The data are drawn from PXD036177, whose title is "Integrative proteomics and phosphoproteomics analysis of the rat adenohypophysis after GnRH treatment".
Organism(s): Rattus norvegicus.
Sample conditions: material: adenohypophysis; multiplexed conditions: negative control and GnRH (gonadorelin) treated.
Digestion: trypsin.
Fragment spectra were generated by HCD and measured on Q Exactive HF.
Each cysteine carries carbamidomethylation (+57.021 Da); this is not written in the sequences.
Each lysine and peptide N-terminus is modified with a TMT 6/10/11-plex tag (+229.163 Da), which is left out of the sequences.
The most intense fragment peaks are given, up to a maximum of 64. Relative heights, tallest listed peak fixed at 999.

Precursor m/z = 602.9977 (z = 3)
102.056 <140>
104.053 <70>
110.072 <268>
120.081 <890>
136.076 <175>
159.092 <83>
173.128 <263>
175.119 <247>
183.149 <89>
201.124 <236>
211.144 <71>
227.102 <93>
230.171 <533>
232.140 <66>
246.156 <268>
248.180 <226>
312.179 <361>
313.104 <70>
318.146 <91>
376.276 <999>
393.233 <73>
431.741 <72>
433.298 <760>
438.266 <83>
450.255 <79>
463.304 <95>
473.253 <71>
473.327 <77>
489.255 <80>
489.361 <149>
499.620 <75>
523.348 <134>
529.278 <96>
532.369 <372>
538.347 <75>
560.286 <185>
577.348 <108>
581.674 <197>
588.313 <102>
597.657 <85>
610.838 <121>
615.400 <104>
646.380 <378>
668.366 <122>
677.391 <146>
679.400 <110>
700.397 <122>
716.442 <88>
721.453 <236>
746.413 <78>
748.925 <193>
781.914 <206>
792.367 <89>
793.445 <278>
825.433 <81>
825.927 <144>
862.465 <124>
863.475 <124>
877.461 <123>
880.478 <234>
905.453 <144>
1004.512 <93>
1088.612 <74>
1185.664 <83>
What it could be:
1) YGPVFSFTM(ox)VGK | probable
Theoretical neutral mass: 1805.9792 Da | Mass error: -4.4 ppm | Intensity explained: 45% | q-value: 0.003 | Organism: Rattus norvegicus | Observed mass: 1805.971 Da
Assignments: 376.28 [y1], 120.08 [F immonium], 433.30 [y2], 230.17 [whole tag], 646.38 [b4], 532.37 [y3], 793.45 [b5], 880.48 [b6], 136.08 [Y immonium], 863.48 [b6-H2O isotope], 862.47 [b6-H2O], 679.40 [y4], 615.40 [y4-CH4SO], 450.26 [b2], 393.23 [b1], 104.05 [M immonium]